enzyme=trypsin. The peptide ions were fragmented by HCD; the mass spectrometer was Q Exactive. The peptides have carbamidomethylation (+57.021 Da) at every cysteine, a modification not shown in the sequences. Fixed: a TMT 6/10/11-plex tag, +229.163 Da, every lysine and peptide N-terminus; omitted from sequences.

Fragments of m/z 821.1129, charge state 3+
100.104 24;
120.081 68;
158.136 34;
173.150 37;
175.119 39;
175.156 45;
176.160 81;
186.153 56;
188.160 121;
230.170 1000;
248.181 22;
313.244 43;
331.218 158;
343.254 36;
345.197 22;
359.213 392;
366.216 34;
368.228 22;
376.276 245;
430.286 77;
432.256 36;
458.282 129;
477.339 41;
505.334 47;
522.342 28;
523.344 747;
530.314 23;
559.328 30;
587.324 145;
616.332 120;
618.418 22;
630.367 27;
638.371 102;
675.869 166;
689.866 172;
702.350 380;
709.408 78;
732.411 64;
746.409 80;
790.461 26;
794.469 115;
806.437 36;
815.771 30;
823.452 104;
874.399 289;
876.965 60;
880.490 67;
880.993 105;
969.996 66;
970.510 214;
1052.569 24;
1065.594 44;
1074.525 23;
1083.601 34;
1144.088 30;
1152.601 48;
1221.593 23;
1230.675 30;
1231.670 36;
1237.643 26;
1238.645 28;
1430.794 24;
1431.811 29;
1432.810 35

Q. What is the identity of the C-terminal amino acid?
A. Residue: lysine (K).

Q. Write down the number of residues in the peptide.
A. 15 residues.

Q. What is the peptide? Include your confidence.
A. EVEDGDKFIFNADFK
Posterior probability: 0.99
Other candidates: none close

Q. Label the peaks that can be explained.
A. {"y1 +K": 376.276, "y2 +F": 523.344, "y3 +D": 638.371, "y4 +A": 709.408, "y5 +N": 823.452, "y7 +IF": 1083.601, "y8 +F": 1230.675, "y9^2 +K": 794.469, "y11^2 +GD": 880.490, "b1 +E": 359.213, "b2 +V": 458.282, "b3 +E": 587.324, "b4 +D": 702.350, "b6 +GD": 874.399, "b7^2 +K": 616.332, "b8^2 +F": 689.866, "b9^2 +I": 746.409, "b11^2 +FN": 876.965, "b13^2 +AD": 969.996, "y2-H2O": 505.334, "y7-H2O": 1065.594, "a1": 331.218, "a2": 430.286, "a3": 559.328, "GDK internal": 530.314, "KFI internal": 618.418, "imm. F": 120.081, "tag ion": 230.170, "y11^2 iso1": 880.993, "y8 iso1": 1231.670}

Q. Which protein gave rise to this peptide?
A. Cullin-4A (Cul4a, Q3TCH7), residues 647 to 661.